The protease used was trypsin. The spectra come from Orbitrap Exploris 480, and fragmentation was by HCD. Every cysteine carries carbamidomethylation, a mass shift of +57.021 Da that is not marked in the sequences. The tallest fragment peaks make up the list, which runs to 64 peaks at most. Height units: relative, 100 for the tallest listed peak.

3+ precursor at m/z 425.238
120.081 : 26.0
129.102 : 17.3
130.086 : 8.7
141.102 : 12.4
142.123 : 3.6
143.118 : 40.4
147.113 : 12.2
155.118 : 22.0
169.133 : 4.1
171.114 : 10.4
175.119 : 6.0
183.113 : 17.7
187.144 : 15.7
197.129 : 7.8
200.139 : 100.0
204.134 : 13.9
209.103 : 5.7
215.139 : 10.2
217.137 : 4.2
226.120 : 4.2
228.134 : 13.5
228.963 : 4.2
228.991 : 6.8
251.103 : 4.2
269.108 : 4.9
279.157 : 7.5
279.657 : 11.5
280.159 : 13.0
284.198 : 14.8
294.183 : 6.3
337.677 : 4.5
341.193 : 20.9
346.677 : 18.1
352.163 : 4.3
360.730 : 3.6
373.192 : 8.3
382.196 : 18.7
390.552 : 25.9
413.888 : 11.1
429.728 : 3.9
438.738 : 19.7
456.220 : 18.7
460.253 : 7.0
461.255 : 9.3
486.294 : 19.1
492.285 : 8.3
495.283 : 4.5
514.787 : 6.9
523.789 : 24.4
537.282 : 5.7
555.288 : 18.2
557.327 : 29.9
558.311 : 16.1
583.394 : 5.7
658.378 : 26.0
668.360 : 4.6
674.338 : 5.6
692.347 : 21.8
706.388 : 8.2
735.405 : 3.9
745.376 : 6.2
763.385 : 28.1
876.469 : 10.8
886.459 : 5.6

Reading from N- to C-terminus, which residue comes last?
Lysine (K)

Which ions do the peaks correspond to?
y1 147.113, y2 204.134, y3 341.193, y4 456.220, y5 555.288, y6 692.347, y6 2+ 346.677, y7 763.385, y7 2+ 382.196, y8 876.469, y8 2+ 438.738, y9 2+ 495.283, y10 2+ 523.789, b2 228.134, y1-H2O 129.102, y1-NH3 130.086, y5-H2O 537.282, y6-H2O 674.338, y7-H2O 745.376, y7-H2O 2+ 373.192, y8-H2O 2+ 429.728, y10-H2O 2+ 514.787, a2 200.139, int IG-CO 143.118, int IG 171.114, int AH 209.103, int IGI 284.198, int HVD 352.163

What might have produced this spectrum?
#1 NIGIIAHVDHGK: 0.99

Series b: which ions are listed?
b2.

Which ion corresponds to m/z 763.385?
m/z: 763.385 | Ion: y7 | Description: the last 7 residues (AHVDHGK), charge 1+